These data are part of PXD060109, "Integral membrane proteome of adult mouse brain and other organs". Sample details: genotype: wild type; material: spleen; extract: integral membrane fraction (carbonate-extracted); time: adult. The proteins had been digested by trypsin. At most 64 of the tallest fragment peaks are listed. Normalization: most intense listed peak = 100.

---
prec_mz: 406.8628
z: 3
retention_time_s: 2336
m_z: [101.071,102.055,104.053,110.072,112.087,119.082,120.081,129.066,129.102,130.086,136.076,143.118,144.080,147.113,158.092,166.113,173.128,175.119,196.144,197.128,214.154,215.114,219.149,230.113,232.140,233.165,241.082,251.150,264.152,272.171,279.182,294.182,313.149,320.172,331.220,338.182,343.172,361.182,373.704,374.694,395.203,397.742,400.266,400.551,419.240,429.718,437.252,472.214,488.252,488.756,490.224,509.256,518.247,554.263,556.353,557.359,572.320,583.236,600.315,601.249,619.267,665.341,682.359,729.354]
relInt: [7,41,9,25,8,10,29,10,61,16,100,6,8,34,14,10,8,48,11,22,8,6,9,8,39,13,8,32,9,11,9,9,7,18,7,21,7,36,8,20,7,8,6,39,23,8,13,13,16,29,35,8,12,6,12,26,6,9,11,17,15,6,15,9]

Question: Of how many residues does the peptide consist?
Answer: Peptide length = 10 residues.

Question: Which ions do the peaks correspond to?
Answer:
102.055  immonium E
110.072  immonium H
112.087  immonium R-NH3
136.076  immonium Y
158.092  y1-NH3+
175.119  y1+
215.114  y2-NH3+
232.140  y2+
251.150  b2+
320.172  b3-H2O+
338.182  b3+
343.172  y3-H2O+
361.182  y3+
419.240  b4-H2O+
437.252  b4+
472.214  y4-H2O+
490.224  y4+
572.320  a5+
600.315  b5+
619.267  y5+
729.354  b6+

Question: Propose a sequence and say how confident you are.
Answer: LHSVYEEEGR (prob. 99%)

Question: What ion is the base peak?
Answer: Assignment for m/z 136.076: immonium Y, i.e. the immonium ion of tyrosine.

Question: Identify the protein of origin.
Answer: Transmembrane channel-like protein 6 (Tmc6, Q7TN60), residues 770 to 779.